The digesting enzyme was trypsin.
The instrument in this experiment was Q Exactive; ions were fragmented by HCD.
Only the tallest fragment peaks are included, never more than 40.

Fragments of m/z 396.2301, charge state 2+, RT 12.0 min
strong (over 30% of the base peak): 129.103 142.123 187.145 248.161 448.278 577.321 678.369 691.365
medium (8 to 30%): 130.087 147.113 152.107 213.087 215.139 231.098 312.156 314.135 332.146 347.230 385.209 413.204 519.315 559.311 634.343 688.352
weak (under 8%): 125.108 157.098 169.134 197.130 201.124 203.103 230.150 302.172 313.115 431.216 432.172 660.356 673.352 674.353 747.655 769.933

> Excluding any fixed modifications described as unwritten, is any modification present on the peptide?
Nope.

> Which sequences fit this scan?
LTETVTK (prob. 0.99)

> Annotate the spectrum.
147.113 = y1; 248.161 = y2; 347.230 = y3; 448.278 = y4; 577.321 = y5; 678.369 = y6; 215.139 = b2; 129.103 = y1-H2O; 130.087 = y1-NH3; 230.150 = y2-H2O; 559.311 = y5-H2O; 660.356 = y6-H2O; 197.130 = b2-H2O; 187.145 = a2; 201.124 = int TV; 203.103 = int TE-CO; 213.087 = int TE-H2O; 231.098 = int TE; 302.172 = int TVT; 314.135 = int TET-H2O; 332.146 = int TET; 431.216 = int TETV

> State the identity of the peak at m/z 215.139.
The ion b2 accounts for m/z 215.139: the first 2 residues (LT), charge 1+.

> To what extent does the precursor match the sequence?
Since the calculated m/z is 396.2291, the error works out to +2.5 ppm.